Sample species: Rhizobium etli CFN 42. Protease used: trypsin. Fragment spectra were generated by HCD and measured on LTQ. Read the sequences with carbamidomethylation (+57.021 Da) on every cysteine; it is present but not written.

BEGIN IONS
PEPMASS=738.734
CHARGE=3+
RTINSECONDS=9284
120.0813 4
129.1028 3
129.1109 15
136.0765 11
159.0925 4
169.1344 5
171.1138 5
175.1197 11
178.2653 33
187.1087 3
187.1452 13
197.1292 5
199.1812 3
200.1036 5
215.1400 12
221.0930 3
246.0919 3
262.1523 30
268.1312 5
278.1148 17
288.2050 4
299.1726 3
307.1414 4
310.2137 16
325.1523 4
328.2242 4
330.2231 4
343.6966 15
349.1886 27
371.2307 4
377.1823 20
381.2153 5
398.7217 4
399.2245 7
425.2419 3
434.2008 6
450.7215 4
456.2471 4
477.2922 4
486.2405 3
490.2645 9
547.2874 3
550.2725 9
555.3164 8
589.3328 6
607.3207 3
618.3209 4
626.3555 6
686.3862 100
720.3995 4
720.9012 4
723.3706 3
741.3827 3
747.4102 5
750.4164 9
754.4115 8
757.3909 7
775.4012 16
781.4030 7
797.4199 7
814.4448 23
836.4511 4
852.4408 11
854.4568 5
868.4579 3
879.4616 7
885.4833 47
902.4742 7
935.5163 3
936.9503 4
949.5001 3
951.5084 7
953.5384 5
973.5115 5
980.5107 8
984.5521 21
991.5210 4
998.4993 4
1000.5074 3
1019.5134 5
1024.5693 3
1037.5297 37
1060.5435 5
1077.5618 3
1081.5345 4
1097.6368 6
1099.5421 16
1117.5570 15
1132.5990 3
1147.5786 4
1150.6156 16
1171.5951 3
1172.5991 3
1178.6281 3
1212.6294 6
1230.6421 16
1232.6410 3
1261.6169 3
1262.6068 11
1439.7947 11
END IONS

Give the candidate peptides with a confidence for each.
1. YGGVPTSLPGSTLVAQPVLDSR [99%]

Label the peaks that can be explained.
y6	686.3862
y8	885.4833
y2	262.1523
a4	349.1886
y7	814.4448
y9	984.5521
b4	377.1823
b3	278.1148
int. PVL	310.2137
b8	775.4012
b12-H2O	1099.5421
b13	1230.6421
y6^2	343.6966
b12	1117.5570
int. TL-CO	187.1452
int. TL	215.1400
y14	1439.7947
y1	175.1197
immonium Y	136.0765
y4	490.2645
int. PGSTLV	555.3164
y7-NH3	797.4199
b8-H2O	757.3909
int. PTSL	399.2245
b13-H2O	1212.6294
y5	589.3328
y10	1097.6368
a8	747.4102
int. VP-CO	169.1344
int. VP	197.1292
int. VA	171.1138
int. AQ	200.1036
y14^2 M+1	720.9012
y7-H2O^2	398.7217
int. PGSTL	456.2471
y14^2	720.3995
b11-H2O	998.4993
b2	221.0930
int. PVLD	425.2419
y8-NH3	868.4579
int. VAQ	299.1726
Looks chimeric with: DVPHSHGVAAAGYVASWYAVR [z=3] - y6 781.4030, y7 852.4408, y8 951.5084, y10 1171.5951